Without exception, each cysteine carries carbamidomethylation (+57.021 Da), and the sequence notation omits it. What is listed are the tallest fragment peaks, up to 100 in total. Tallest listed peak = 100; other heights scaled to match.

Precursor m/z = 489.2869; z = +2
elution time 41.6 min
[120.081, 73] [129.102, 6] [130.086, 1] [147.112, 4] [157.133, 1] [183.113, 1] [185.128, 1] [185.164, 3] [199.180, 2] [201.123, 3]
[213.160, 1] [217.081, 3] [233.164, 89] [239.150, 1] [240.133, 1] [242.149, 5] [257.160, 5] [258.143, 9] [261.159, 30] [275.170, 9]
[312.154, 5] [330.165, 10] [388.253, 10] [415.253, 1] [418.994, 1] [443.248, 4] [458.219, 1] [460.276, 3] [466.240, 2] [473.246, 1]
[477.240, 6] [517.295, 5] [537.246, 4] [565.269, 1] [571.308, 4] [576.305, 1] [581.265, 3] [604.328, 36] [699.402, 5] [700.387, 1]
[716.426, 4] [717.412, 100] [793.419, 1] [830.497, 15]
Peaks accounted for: imm F (120.081), y1-H2O (129.102), y1-NH3 (130.086), y1 (147.112), int LS-H2O (183.113), int LS (201.123), int SQ[Deamidated] (217.081), a2 (233.164), int LQ (242.149), y2-H2O (257.160), y2-NH3 (258.143), b2 (261.159), y2 (275.170), int LSQ[Deamidated]-H2O (312.154), int LSQ[Deamidated] (330.165), y3 (388.253), int LLSQ[Deamidated] (443.248), int SQ[Deamidated]LQ (458.219), y4 (517.295), y5 (604.328), y6-H2O (699.402), y6-NH3 (700.387), y6 (717.412), y7 (830.497)
Hits:
1. FLLSQ[Deamidated]LQK: 99%
Modified residues: deamidation on Q5; Mass error: -0.1 ppm; From protein: 2'-5'-oligoadenylate synthase 2 (OAS2, P29728); Residues: 623-630; Taxon: Homo sapiens; Order not shown by the fragments: none

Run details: Material from Homo sapiens was analysed. Protease: trypsin. Spectra were acquired by HCD fragmentation.